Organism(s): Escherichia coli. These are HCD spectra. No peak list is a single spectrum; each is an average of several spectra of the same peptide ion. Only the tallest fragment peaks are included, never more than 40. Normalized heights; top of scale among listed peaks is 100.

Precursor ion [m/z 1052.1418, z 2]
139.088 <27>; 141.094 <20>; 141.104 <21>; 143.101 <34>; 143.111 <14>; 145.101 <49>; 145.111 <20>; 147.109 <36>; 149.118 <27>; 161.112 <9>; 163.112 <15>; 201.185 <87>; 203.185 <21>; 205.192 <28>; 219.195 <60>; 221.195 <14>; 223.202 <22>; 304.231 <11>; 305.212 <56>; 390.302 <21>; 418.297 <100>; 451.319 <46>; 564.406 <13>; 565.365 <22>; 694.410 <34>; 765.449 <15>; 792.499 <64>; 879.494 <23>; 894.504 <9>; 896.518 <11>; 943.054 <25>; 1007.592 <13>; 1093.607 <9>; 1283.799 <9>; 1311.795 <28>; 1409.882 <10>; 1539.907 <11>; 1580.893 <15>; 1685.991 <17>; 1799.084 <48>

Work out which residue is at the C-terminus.
Lysine (K).

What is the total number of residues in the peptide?
The peptide is 10 residues long.

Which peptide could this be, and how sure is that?
1) [iTRAQ8plex]-IFEANK[iTRAQ8plex]PMLK[iTRAQ8plex] (very strong, 99%)

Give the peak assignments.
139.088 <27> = none; 141.094 <20> = none; 141.104 <21> = none; 143.101 <34> = none; 143.111 <14> = none; 145.101 <49> = none; 145.111 <20> = none; 147.109 <36> = none; 149.118 <27> = none; 161.112 <9> = none; 163.112 <15> = none; 201.185 <87> = none; 203.185 <21> = none; 205.192 <28> = none; 219.195 <60> = none; 221.195 <14> = none; 223.202 <22> = none; 304.231 <11> = none; 305.212 <56> = intact tag; 390.302 <21> = a(1); 418.297 <100> = b(1); 451.319 <46> = y(1); 564.406 <13> = y(2); 565.365 <22> = b(2); 694.410 <34> = b(3); 765.449 <15> = b(4); 792.499 <64> = y(4); 879.494 <23> = b(5); 894.504 <9> = none; 896.518 <11> = none; 943.054 <25> = none; 1007.592 <13> = none; 1093.607 <9> = none; 1283.799 <9> = a(6); 1311.795 <28> = b(6); 1409.882 <10> = y(7); 1539.907 <11> = b(8); 1580.893 <15> = none; 1685.991 <17> = y(9); 1799.084 <48> = none

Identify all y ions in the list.
y1, y2, y4, y7 and y9.

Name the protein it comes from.
Potassium binding protein Kbp (kbp, P0ADE6), residues 124 to 133.

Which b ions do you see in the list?
b1, b2, b3, b4, b5, b6 and b8.

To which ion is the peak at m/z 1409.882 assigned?
The annotation at m/z 1409.882 is y(7), which stands for the last 7 residues (ANKPMLK), charge 1+.